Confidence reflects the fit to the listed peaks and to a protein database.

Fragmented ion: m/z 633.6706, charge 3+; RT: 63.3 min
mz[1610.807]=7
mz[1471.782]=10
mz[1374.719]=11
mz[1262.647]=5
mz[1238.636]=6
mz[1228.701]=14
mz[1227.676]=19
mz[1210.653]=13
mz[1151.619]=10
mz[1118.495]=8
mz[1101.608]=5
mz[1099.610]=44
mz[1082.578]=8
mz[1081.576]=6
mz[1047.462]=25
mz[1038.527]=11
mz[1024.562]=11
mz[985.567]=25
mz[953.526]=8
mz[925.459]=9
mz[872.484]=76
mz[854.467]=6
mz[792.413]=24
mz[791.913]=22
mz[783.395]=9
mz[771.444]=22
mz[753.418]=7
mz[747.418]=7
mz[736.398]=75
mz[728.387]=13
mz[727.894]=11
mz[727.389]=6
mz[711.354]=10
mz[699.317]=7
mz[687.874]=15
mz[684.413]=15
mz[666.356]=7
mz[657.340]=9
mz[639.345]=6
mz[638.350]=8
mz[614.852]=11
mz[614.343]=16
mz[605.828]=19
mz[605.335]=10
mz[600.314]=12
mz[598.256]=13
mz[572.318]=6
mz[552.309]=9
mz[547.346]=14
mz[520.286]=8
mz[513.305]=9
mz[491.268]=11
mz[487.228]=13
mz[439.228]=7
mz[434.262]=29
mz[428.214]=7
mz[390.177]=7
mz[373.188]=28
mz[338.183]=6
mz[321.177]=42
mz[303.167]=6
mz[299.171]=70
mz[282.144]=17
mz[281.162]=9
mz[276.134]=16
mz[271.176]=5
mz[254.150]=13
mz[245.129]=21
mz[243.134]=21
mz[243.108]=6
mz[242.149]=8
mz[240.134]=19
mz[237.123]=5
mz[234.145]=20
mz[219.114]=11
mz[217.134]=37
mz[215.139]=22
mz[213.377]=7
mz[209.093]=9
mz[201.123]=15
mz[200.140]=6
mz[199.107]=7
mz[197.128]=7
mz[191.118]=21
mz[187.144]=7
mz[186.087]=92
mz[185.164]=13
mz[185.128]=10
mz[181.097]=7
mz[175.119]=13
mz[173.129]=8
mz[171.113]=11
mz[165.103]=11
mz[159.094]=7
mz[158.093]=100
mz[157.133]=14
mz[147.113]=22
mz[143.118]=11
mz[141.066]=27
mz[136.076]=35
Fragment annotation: [(147.113, "y1 +K"), (234.145, "y2 +S"), (321.177, "y3 +S"), (434.262, "y4 +L"), (547.346, "y5 +I"), (771.444, "y7 +SH"), (872.484, "y8 +T"), (985.567, "y9 +I"), (1099.610, "y10 +N"), (1227.676, "y11 +Q"), (614.343, "y11 2+"), (687.874, "y12 2+ +F"), (1471.782, "y13 +P"), (736.398, "y13 2+"), (186.087, "b2 +NA"), (299.171, "b3 +I"), (428.214, "b4 +E"), (303.167, "y3-H2O"), (854.467, "y8-H2O"), (1082.578, "y10-NH3"), (1210.653, "y11-NH3"), (605.335, "y11-H2O 2+"), (605.828, "y11-NH3 2+"), (727.389, "y13-H2O 2+"), (791.913, "y14-H2O 2+"), (792.413, "y14-NH3 2+"), (281.162, "b3-H2O"), (282.144, "b3-NH3"), (158.093, "a2"), (271.176, "a3"), (157.133, "internal-AI-CO"), (173.129, "internal-LS-CO"), (185.128, "internal-AI"), (187.144, "internal-IT-CO"), (197.128, "internal-IT-H2O"), (201.123, "internal-LS"), (215.139, "internal-IT"), (217.134, "internal-PF-CO"), (243.108, "internal-QN"), (243.134, "internal-IE"), (245.129, "internal-PF"), (276.134, "internal-FQ"), (338.183, "internal-SHI"), (373.188, "internal-PFQ"), (390.177, "internal-FQN"), (439.228, "internal-ITSH"), (487.228, "internal-PFQN"), (600.314, "internal-PFQNI"), (159.094, "a2 13C"), (727.894, "y13-H2O 2+ 13C")]
Best candidate: NAIEPFQNITSHILSSK (confidence 99%)
Modified residues: none
Calculated mass: 1897.9898 Da
Precursor mass error: +0.1 ppm
Cleavages seen: 14 of 16
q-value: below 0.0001
Residues the ladder does not order: N1-A2, S11-H12

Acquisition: Sample origin: Maribacter sp. MAR_2009_72. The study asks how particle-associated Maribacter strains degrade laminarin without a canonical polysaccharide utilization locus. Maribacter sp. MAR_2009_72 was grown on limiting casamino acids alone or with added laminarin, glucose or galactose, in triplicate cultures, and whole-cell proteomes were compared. Sample conditions: strain: MAR_2009_72 (DSM 29384); material: cells; medium: HaHa_100V with 0.3 g/L casamino acids; treatment: galactose; dose: 2 g/L; time: harvest at OD600 0.25. Proteins were cut into peptides with trypsin. Setup: Q Exactive HF, HCD.